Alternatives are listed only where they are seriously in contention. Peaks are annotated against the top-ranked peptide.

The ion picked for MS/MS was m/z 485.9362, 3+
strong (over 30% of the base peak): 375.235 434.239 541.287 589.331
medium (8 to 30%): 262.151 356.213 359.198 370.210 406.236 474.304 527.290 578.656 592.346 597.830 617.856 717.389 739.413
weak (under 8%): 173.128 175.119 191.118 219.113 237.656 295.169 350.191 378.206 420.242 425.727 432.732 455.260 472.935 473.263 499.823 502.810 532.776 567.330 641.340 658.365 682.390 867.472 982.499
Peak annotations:
541.287	b9++
375.235	y3+
434.239	b7++
589.331	y5+
359.198	y6++
597.830	b10++
262.151	y2+
370.210	b6++
739.413	b6+
474.304	y4+
592.346	b5+
717.389	y6+
641.340	b11++
982.499	b8+
350.191	y6-H2O++
432.732	y7++
425.727	b7-NH3++
295.169	y5++
867.472	b7+
532.776	b9-NH3++
175.119	y1+
237.656	y4++
Ranking:
- VHLELFQDVLSR	99%
Modifications: none; Molecular formula: C66H106N18O19; Calculated mass: 1454.7882 Da; Share of listed intensity explained: 80%; Bond coverage: 7 of 11; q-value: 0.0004; Residues whose order the peaks leave open: V1-L5

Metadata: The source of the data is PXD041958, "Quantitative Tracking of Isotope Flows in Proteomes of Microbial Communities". The study develops a proteomic stable isotope probing method that identifies and quantifies 15N incorporation into thousands of proteins from microbial community samples. It was validated with acid mine drainage biofilm standards of known 15N enrichment and then used to follow 15N flow from established into regrowing biofilms over time. These runs are repeat injections of one dynamic SIP sample at the first time point. Sample details: organism: acid mine drainage microbial community; material: biofilm; time: time point 0; setting: laboratory bioreactor, 40 °C, aerobic. Digestion protease: trypsin. Tandem mass spectra were obtained on LTQ Orbitrap Velos by means of CID fragmentation.